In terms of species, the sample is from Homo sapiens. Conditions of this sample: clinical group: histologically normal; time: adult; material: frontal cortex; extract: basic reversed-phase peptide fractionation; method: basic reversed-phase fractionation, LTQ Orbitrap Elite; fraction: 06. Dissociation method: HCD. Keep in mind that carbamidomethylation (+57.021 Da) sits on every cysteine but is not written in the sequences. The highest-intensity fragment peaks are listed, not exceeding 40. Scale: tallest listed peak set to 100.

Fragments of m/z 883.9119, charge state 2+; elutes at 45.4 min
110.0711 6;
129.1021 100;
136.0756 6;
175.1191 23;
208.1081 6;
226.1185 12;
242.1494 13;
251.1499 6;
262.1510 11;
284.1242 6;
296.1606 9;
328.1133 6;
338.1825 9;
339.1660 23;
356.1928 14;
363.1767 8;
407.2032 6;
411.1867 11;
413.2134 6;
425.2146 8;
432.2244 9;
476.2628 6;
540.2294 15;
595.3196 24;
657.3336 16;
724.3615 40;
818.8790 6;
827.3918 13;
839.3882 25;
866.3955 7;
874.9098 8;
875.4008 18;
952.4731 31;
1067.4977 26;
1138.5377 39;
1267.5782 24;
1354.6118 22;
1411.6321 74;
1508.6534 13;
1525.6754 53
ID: [+42.0106]-AKNGSEADIDEGLYSR (confidence 0.99)
Mods: acetylation on the N-terminus | Formula: C73H115N21O30 | Precursor mass error: -1.5 ppm | Intensity explained: 71% | Bonds covered: 14 of 15 | Order not fixed by the main ion series: G12-L13
Fragment matches: 175.1191 y1; 262.1510 y2; 425.2146 y3; 595.3196 y5; 724.3615 y6; 839.3882 y7; 952.4731 y8; 1067.4977 y9; 1138.5377 y10; 1267.5782 y11; 1354.6118 y12; 1411.6321 y13; 1525.6754 y14; 827.3918 y15^2; 242.1494 b2; 356.1928 b3; 413.2134 b4; 407.2032 y3-H2O; 1508.6534 y14-NH3; 818.8790 y15-NH3^2; 338.1825 b3-H2O; 339.1660 b3-NH3; 874.9098 prec-H2O^2; 875.4008 prec-NH3^2; 136.0756 imm. Y